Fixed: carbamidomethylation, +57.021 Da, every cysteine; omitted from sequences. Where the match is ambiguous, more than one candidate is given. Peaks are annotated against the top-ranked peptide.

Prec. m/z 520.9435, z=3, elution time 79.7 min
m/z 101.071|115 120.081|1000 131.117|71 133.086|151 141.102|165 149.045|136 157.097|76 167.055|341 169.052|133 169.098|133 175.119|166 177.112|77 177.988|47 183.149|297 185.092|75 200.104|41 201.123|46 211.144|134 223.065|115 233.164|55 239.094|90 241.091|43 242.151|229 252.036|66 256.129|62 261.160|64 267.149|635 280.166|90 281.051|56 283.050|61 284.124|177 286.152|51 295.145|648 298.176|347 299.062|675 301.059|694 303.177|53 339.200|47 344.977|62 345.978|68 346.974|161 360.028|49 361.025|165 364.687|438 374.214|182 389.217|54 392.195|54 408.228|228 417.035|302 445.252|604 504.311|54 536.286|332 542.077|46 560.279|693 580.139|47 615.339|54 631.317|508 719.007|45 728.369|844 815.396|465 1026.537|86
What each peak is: y1 (175.119), y2 (303.177), y3 (374.214), y4 (445.252), y5 (560.279), y6 (631.317), y7 (728.369), y7(2+) (364.687), y8 (815.396), b2 (295.145), b3 (408.228), b4 (536.286), y2-NH3 (286.152), a2 (267.149), PA-CO internal (141.102), SP-CO internal (157.097), PA internal (169.098), PL-CO internal (183.149), SP internal (185.092), AQ internal (200.104), LS internal (201.123), PL internal (211.144), FI-CO internal (233.164), IQ internal (242.151), SPA internal (256.129), FI internal (261.160), PLS-H2O internal (280.166), PAD internal (284.124), PLS internal (298.176), FIQ internal (389.217), imm Q (101.071), imm F (120.081)
Peptide: FFIQPLSPADAAQR
Estimated confidence: 99%
Modified residues: none | Formula: C72H109N19O20 | Calculated mass: 1559.8096 Da | Precursor error: -0.6 ppm | Bonds covered: 11 of 13 | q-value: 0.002 | From protein: Uncharacterized protein (LOC112282949, A9S1E8) | Species: Physcomitrium patens | Residues whose order the peaks leave open: P5-L6

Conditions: The study covers Physcomitrium patens and Arabidopsis thaliana. For digestion, trypsin was used. Instrument: Q Exactive.